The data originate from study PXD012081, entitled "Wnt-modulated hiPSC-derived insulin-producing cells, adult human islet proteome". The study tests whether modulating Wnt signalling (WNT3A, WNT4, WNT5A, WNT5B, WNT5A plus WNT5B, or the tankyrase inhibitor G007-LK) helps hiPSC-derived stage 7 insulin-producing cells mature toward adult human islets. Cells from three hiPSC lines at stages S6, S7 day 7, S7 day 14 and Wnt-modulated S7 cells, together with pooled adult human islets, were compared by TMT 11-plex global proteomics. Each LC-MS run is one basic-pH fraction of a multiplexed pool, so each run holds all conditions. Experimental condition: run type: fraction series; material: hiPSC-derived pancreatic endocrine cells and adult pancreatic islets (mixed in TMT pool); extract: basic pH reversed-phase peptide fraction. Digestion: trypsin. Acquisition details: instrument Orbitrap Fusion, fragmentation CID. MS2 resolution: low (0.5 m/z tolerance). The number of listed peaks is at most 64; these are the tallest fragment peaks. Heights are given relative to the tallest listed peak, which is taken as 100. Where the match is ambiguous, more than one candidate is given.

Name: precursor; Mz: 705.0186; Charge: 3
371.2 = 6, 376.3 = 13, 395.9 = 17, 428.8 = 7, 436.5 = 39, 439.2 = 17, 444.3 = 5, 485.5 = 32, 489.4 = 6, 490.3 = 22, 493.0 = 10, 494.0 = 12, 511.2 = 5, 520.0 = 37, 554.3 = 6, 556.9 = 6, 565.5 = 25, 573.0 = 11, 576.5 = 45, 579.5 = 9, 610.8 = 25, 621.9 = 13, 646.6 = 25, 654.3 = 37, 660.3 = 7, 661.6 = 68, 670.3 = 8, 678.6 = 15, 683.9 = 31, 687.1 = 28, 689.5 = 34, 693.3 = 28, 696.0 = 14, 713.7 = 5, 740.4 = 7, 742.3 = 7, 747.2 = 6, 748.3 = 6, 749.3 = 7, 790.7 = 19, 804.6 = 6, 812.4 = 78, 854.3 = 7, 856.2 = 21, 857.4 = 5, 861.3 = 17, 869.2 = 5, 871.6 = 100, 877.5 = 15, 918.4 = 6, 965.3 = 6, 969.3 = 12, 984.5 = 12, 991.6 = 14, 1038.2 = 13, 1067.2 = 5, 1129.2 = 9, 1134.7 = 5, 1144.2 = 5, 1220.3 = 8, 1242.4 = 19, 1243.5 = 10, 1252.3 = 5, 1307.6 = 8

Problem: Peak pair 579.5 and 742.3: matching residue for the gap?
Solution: The peaks are 162.8 apart, matching tyrosine (Y) with residue mass 163.1.

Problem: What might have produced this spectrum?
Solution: (tmt)-DAYYNLC(cam)LPQRPNM(ox)I
Confidence: 0.99
Lower-ranked matches: none close

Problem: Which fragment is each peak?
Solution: y7²⁺ = 436.5 | b6²⁺ = 485.5 | y4 = 490.3 | y8²⁺ = 493.0 | b7²⁺ = 565.5 | y9²⁺ = 573.0 | b3 = 579.5 | b8²⁺ = 621.9 | b9-H2O²⁺ = 661.6 | b9²⁺ = 670.3 | b4 = 742.3 | b11²⁺ = 812.4 | b12²⁺ = 861.3 | y7 = 871.6 | y8 = 984.5 | b14²⁺ = 991.6

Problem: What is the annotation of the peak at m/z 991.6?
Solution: The peak at m/z 991.6 is assigned to b14²⁺, which represents the first 14 residues (DAYYNLCLPQRPNM), charge 2+.